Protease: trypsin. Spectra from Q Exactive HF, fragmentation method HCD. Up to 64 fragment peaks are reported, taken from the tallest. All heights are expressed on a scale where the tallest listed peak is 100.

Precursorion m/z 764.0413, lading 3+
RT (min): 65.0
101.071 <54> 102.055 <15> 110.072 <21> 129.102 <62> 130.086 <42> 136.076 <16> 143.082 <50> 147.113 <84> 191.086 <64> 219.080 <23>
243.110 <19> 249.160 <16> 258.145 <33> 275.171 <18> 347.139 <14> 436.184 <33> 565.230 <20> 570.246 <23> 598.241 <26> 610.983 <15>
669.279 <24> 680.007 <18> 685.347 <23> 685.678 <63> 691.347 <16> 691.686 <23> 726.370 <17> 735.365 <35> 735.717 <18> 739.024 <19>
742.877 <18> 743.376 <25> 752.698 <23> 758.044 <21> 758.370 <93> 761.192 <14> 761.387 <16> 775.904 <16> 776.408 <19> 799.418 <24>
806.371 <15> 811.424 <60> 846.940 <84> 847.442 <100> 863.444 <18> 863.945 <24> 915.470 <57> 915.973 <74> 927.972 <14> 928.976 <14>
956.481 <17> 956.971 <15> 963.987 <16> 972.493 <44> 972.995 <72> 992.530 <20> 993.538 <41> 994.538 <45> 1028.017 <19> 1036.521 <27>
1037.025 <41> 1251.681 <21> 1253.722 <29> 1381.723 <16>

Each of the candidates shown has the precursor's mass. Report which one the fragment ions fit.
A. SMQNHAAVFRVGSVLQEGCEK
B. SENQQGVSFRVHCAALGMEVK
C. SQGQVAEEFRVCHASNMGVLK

A
Looking at matched b and y ions, we get 20 for A, 2 for B and 2 for C.

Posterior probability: 99%
Fragment assignments:
101.071,Q immonium
102.055,E immonium
110.072,H immonium
129.102,y1-H2O
130.086,y1-NH3
143.082,internal-AA
147.113,y1
191.086,a2
219.080,b2
243.110,internal-QN
258.145,y2-H2O
347.139,b3
436.184,y4
565.230,y5
570.246,a5
598.241,b5
669.279,b6
691.347,y19³⁺
691.686,y19³⁺+i
726.370,y13²⁺
742.877,b14²⁺
743.376,b14²⁺+i
758.044,precursor-H2O³⁺
758.370,precursor-NH3³⁺
775.904,y14²⁺
776.408,y14²⁺+i
799.418,b15²⁺
806.371,y7
811.424,y15²⁺
846.940,y16²⁺
847.442,y16²⁺+i
863.444,b16²⁺
863.945,b16²⁺+i
915.470,y17²⁺
915.973,y17²⁺+i
927.972,b17²⁺
956.481,b18²⁺
963.987,y18-NH3²⁺
972.493,y18²⁺
972.995,y18²⁺+i
1028.017,y19-NH3²⁺
1036.521,y19²⁺
1037.025,y19²⁺+i